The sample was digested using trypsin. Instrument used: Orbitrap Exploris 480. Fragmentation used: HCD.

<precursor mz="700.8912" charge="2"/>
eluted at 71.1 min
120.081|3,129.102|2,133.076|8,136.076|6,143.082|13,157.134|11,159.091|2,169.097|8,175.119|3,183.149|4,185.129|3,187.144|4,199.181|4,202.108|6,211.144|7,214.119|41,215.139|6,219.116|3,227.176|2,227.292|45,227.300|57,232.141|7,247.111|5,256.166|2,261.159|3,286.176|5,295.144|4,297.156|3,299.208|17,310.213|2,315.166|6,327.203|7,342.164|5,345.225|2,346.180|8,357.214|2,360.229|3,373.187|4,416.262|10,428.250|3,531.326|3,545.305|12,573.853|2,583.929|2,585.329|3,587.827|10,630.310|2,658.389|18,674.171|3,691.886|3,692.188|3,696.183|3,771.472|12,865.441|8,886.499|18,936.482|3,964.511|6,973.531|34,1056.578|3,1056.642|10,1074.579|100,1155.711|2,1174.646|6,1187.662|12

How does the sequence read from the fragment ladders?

With a charge of 2+, the precursor at m/z 700.8912 amounts to 1399.768 Da as a neutral molecule.

Beginning at water plus a proton (19.018), read the y ions from the C-terminus:
y1 175.119: +156.101 = R
y2 232.141: +57.022 = G
y3 345.225: +113.084 = L/I
y4 416.262: +71.037 = A
y5 545.305: +129.043 = E
y6 658.389: +113.084 = L/I
y7 771.472: +113.083 = L/I
y8 886.499: +115.027 = D
y9 973.531: +87.032 = S
y10 1074.579: +101.048 = T
y11 1187.662: +113.083 = L/I
MH+ minus the last y ion: 213.11 = a gap (could be G + R, or N + V, in either order)

b series from the N-terminal end, starting value H+ (1.007):
b2 143.082: +142.075 = possibly A + A
b3 214.119: +71.037 = A
b4 327.203: +113.084 = L/I
b5 428.250: +101.047 = T
b7 630.310: +202.060 = a gap (could be A + M, or C + V, or D + S, in either order)

Reading, N- to C-terminus: [gap 142.075]ALTSDLLEALGR (unresolved stretches are given as masses). L is written for L/I.

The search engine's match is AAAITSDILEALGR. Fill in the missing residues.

142.075 Da is AA, whose residues add up to 142.074.
Peptide mass: 1399.767 Da (calculated).

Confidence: 99%
Matched peaks:
* 1074.579 = y10
* 214.119 = b3
* 973.531 = y9
* 658.389 = y6
* 886.499 = y8
* 299.208 = a4
* 143.082 = b2
* 771.472 = y7
* 1187.662 = y11
* 545.305 = y5
* 157.134 = int. AI-28
* 416.262 = y4
* 232.141 = y2
* 327.203 = b4
* 215.139 = int. IT
* 286.176 = int. AIT
* 187.144 = int. IT-28
* 199.181 = int. IL-28
* 185.129 = int. AI
* 428.250 = b5
* 585.329 = y11-18(2+)
* 691.886 = p-18(2+)
* 175.119 = y1
* 227.176 = int. IL
* 345.225 = y3
* 630.310 = b7
* 256.166 = int. AAI
* 357.214 = int. AAIT